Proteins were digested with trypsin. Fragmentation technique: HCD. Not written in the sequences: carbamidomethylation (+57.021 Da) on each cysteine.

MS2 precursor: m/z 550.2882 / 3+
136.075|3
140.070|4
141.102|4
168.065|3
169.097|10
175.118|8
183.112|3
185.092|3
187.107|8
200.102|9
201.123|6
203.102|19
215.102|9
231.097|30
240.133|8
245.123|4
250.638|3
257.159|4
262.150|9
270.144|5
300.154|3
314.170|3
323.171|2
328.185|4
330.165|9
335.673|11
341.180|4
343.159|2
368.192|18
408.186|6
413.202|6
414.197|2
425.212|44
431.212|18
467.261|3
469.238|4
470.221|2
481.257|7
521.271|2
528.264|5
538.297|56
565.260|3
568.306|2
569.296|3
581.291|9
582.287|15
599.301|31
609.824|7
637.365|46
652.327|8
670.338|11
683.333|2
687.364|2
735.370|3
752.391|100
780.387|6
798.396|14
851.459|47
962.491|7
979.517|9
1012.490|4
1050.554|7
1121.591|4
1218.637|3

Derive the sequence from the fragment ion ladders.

The precursor m/z of 550.2882 at charge 3+ translates to a neutral mass of 1647.843 Da.

y ladder as read from the C-terminus, with water plus a proton (19.018) as the base:
y1 175.118: +156.100 = R
y2 262.150: +87.032 = S
y3 425.212: +163.062 = Y
y4 538.297: +113.085 = L/I
y5 637.365: +99.068 = V
y6 752.391: +115.026 = D
y7 851.459: +99.068 = V
y8 979.517: +128.058 = Q
y9 1050.554: +71.037 = A
y10 1121.591: +71.037 = A
y11 1218.637: +97.046 = P
Going from the last y ion to the whole peptide (MH+): 430.21 = an open gap

b ions in order from the N-terminus, measured from a proton (1.007):
b2 231.097: +230.090 = perhaps E + T, or M + V (order unknown)
b3 330.165: +99.068 = V
b4 431.212: +101.047 = T
b5 528.264: +97.052 = P
b6 599.301: +71.037 = A
b7 670.338: +71.037 = A
b8 798.396: +128.058 = Q
b10 1012.490: +214.094 = perhaps D + V (order unknown)

From these steps alone: <gap 230.090>VTPAAQVDVLYSR. Read L as L or I.

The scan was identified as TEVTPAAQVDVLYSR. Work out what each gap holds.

The gap of 230.090 is TE, calculated 230.090.
The peptide's calculated mass is 1647.847 Da.

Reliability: 99%
Fragment assignments: 136.075 Imm-Y, 141.102 internal-PA-28, 169.097 internal-PA, 175.118 y1, 183.112 internal-VT-18, 187.107 internal-VD-28, 200.102 internal-AQ, 201.123 internal-VT, 203.102 a2, 215.102 internal-VD, 231.097 b2, 240.133 internal-PAA, 245.123 y2-17, 262.150 y2, 270.144 internal-TPA, 314.170 internal-VDV, 328.185 internal-DVL, 330.165 b3, 341.180 internal-TPAA, 343.159 internal-QVD, 368.192 internal-PAAQ, 408.186 y3-17, 413.202 b4-18, 414.197 internal-AQVD, 425.212 y3, 431.212 b4, 467.261 internal-PAAQV, 481.257 y8-18(2+), 521.271 y4-17, 528.264 b5, 538.297 y4, 581.291 b6-18, 582.287 internal-PAAQVD, 599.301 b6, 609.824 y11(2+), 637.365 y5, 652.327 b7-18, 670.338 b7, 735.370 y6-17, 752.391 y6, 780.387 b8-18, 798.396 b8, 851.459 y7, 962.491 y8-17, 979.517 y8, 1012.490 b10, 1050.554 y9, 1121.591 y10, 1218.637 y11